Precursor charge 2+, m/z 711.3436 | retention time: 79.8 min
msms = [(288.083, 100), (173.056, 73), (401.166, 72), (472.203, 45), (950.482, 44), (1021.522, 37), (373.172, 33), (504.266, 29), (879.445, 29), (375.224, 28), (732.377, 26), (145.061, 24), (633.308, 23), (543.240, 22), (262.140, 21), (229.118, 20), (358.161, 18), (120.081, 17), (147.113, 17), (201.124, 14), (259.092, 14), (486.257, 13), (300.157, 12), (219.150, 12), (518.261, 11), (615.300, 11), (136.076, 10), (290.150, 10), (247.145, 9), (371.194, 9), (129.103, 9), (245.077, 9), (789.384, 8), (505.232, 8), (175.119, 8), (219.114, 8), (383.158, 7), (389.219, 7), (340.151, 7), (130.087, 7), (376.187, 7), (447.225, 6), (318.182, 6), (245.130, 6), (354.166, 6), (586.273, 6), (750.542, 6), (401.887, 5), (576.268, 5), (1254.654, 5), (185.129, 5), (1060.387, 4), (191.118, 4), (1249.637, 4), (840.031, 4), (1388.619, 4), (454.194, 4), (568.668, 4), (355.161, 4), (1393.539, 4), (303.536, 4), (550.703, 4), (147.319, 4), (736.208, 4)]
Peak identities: immonium F (120.081) | y1-H2O (129.103) | y1-NH3 (130.087) | a1 (145.061) | y1 (147.113) | b1 (173.056) | internal-LA (185.129) | internal-AF-CO (191.118) | internal-DL-CO (201.124) | internal-AF (219.114) | internal-FV-CO (219.150) | internal-DL (229.118) | internal-FV (247.145) | internal-EE (259.092) | y2 (262.140) | b2 (288.083) | internal-AAF (290.150) | internal-DLA (300.157) | internal-AFV (318.182) | internal-VEE-H2O (340.151) | internal-VEE (358.161) | internal-DLAA (371.194) | a3 (373.172) | y3 (375.224) | internal-FVE (376.187) | b3-H2O (383.158) | internal-AAFV (389.219) | b3 (401.166) | internal-AFVE (447.225) | b4-H2O (454.194) | b4 (472.203) | y4-H2O (486.257) | y4 (504.266) | internal-FVEE (505.232) | b5 (543.240) | y5-H2O (615.300) | y5 (633.308) | y6 (732.377) | b7 (789.384) | y7 (879.445) | y8 (950.482) | y9 (1021.522) | y11 (1249.637)
Peptide: [Carbamyl]-EDLAAFVEELDK
Confidence: confident
Could also be: nothing close
PTMs: carbamylation on the N-terminus
Error: +0.3 ppm
Share of listed intensity explained: 88%
Backbone bonds with an ion: 11 of 11
Taxon: Homo sapiens
Neutral mass: 1420.673 Da

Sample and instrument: Source species: Homo sapiens. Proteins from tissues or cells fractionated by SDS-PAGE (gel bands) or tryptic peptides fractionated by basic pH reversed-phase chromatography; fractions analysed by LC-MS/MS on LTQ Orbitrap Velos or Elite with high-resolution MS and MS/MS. The sample: clinical group: histologically normal; time: adult; material: CD4+ T cells; extract: basic reversed-phase peptide fractionation; method: basic reversed-phase fractionation, LTQ Orbitrap Elite; fraction: 17. Proteins were digested with trypsin. Fragmented by HCD.